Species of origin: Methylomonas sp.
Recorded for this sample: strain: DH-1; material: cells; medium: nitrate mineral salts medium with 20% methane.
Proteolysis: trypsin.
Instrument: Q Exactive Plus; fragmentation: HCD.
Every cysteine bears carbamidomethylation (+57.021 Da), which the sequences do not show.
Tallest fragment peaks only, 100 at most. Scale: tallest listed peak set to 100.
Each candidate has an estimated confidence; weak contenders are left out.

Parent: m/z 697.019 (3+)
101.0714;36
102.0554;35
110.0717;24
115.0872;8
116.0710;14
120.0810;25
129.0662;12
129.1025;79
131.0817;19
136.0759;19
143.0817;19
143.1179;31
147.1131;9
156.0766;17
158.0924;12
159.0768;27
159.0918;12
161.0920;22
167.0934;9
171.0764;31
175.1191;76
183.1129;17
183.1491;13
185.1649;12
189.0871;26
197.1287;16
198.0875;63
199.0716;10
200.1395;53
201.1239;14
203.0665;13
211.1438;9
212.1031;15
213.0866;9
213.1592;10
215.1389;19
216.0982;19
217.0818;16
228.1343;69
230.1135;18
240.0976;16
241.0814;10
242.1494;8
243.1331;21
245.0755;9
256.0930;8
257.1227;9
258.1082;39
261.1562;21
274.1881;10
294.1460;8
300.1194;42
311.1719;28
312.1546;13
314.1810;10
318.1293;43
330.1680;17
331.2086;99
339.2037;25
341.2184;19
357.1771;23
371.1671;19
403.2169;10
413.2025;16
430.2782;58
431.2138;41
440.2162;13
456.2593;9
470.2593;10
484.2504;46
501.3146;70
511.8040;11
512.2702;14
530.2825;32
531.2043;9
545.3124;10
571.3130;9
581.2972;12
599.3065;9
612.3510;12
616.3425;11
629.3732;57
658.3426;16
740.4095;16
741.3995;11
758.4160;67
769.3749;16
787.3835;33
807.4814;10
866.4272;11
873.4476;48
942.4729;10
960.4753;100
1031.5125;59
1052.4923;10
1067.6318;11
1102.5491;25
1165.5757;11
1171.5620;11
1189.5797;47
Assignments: 960.4753 y9 | 331.2086 y3 | 175.1191 y1 | 501.3146 y5 | 228.1343 int(VQ) | 758.4160 y7 | 1031.5125 y10 | 430.2782 y4 | 629.3732 y6 | 200.1395 int(VQ-CO) | 873.4476 y8 | 1189.5797 y12 | 318.1293 b3 | 300.1194 b3-H2O | 431.2138 b4 | 258.1082 int(QE) | 101.0714 Imm-Q | 102.0554 Imm-E | 787.3835 b7 | 530.2825 b5 | 171.0764 b2-H2O | 159.0768 int(SA) | 189.0871 b2 | 1102.5491 y11 | 357.1771 int(VQE) | 161.0920 a2 | 243.1331 int(EL) | 143.0817 int(AA) | 341.2184 int(LVQ) | 131.0817 int(SA-CO) | 215.1389 int(EL-CO) | 230.1135 int(SAA) | 183.1129 int(IS-H2O) | 330.1680 int(SEL) | 240.0976 int(QE-H2O) | 740.4095 y7-H2O | 769.3749 b7-H2O | 413.2025 b4-H2O | 217.0818 int(SE) | 658.3426 b6 | 212.1031 int(SAA-H2O) | 201.1239 int(IS) | 512.2702 b5-H2O | 312.1546 int(SEL-H2O) | 203.0665 int(SD) | 158.0924 y1-NH3 | 612.3510 y6-NH3 | 185.1649 int(LV-CO) | 1171.5620 y12-H2O | 314.1810 y3-NH3 | 403.2169 a4 | 199.0716 int(SE-H2O) | 213.1592 int(LV) | 470.2593 int(ELVQ) | 942.4729 y9-H2O | 274.1881 y2 | 245.0755 int(DE) | 115.0872 int(AA-CO)
Candidate peptides:
1. TSELVQEISAASDEQAVGVR | 99%
Mods: none
Formula: C86H145N25O35
Calculated monoisotopic mass: 2088.0335 Da
Matched intensity: 70%
Measured neutral mass: 2088.035 Da